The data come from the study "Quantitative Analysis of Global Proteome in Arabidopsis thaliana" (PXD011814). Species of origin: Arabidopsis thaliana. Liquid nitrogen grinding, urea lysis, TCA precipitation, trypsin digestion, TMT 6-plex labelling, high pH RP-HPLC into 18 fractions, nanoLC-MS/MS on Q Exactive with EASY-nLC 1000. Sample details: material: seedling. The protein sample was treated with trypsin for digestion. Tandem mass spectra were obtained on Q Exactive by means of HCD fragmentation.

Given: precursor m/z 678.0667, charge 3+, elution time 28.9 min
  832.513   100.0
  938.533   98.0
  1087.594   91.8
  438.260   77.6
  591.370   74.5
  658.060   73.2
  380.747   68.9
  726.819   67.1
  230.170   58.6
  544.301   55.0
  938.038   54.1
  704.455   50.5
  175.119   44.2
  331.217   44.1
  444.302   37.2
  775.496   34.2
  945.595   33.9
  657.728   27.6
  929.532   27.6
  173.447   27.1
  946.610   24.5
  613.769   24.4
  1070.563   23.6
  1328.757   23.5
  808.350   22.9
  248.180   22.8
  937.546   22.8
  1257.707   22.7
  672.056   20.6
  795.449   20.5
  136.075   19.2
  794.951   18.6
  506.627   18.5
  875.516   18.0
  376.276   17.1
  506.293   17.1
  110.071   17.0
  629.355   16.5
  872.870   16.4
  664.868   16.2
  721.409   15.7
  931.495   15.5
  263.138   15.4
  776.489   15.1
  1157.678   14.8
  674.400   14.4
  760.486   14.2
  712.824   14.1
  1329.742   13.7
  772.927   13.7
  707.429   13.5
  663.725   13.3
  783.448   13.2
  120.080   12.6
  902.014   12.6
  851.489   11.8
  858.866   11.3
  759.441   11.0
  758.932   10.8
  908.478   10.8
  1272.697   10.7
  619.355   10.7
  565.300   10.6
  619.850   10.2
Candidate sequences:
- [TMT6plex]-TIFIAGLPDDVK[TMT6plex]ER | 0.99
PTMs: a TMT 6/10/11-plex tag on the N-terminus and a TMT 6/10/11-plex tag on K12; Theoretical neutral mass: 2031.1770 Da; Explained intensity: 56%; Bond coverage: 10 of 13; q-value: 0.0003; Order not shown by the fragments: P8-D9, V11-E13
Fragment matches:
m/z 175.119: y1
m/z 760.486: y4
m/z 380.747: y4^2
m/z 875.516: y5
m/z 438.260: y5^2
m/z 1087.594: y7
m/z 544.301: y7^2
m/z 1257.707: y9
m/z 629.355: y9^2
m/z 664.868: y10^2
m/z 721.409: y11^2
m/z 794.951: y12^2
m/z 851.489: y13^2
m/z 331.217: b1
m/z 444.302: b2
m/z 591.370: b3
m/z 704.455: b4
m/z 775.496: b5
m/z 832.513: b6
m/z 945.595: b7
m/z 1157.678: b9
m/z 1272.697: b10
m/z 929.532: b13^2
m/z 1070.563: y7-NH3
m/z 672.056: p-H2O^3
m/z 120.080: imm F
m/z 230.170: cleaved tag
m/z 795.449: y12^2+i